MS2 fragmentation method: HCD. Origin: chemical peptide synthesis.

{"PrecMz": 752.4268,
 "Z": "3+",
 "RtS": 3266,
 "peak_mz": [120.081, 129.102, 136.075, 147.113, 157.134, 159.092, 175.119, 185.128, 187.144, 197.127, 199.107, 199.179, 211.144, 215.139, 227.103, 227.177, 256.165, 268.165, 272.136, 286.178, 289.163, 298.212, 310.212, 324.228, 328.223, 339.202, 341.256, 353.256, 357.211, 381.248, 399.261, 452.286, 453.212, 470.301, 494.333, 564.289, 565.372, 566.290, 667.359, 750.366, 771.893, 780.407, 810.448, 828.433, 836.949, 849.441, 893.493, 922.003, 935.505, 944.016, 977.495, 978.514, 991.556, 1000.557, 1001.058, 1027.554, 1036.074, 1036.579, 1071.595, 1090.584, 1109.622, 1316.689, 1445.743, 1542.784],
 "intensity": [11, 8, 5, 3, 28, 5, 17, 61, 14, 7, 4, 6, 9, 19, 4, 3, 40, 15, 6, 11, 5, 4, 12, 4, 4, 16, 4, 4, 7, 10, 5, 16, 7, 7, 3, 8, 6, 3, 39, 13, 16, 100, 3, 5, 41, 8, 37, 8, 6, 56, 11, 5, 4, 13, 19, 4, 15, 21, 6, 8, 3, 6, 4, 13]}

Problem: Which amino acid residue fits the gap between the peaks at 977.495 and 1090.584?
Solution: A gap of 113.089 fits leucine or isoleucine (L/I), residue mass 113.084.

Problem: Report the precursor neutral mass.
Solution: It comes to 2254.259 Da, via (m/z − 1.00728) × 3.

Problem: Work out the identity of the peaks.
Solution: 175.119 y1 +R; 289.163 y2 +N; 564.289 y4 +FQ; 750.366 y5 +W; 849.441 y6 +V; 977.495 y7 +Q; 1090.584 y8 +I; 667.359 y10 2+ +SR; 780.407 y12 2+ +PE; 836.949 y13 2+ +L; 893.493 y14 2+ +L; 944.016 y15 2+ +T; 1000.557 y16 2+ +L; 1036.074 y17 2+ +A; 1071.595 y18 2+ +A; 185.128 b2 +LA; 256.165 b3 +A; 470.301 b5 +LT; 272.136 y2-NH3; 1316.689 y10-NH3; 1542.784 y12-NH3; 771.893 y12-NH3 2+; 828.433 y13-NH3 2+; 935.505 y15-NH3 2+; 991.556 y16-H2O 2+; 1027.554 y17-NH3 2+; 452.286 b5-H2O; 565.372 b6-H2O; 157.134 a2; 187.144 internal-LT-CO; 197.127 internal-LT-H2O; 199.107 internal-PE-CO; 199.179 internal-LL-CO; 211.144 internal-LP; 215.139 internal-LT; 227.103 internal-PE; 227.177 internal-LL; 268.165 internal-ALT-H2O; 286.178 internal-ALT; 310.212 internal-LTL-H2O; 324.228 internal-LLP; 328.223 internal-LTL; 357.211 internal-AALT; 399.261 internal-ALTL; 120.081 imm F; 159.092 imm W; 1001.058 y16 2+ iso1; 1036.579 y17 2+ iso1

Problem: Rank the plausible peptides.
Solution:
* LAALTLLPESRIQVWFQNR, probability 0.99

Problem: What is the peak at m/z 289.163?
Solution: That's y2 at m/z 289.163, in other words the last 2 residues (NR), charge 1+.

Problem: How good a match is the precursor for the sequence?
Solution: Error in ppm: 0.0 (calculated m/z 752.4268).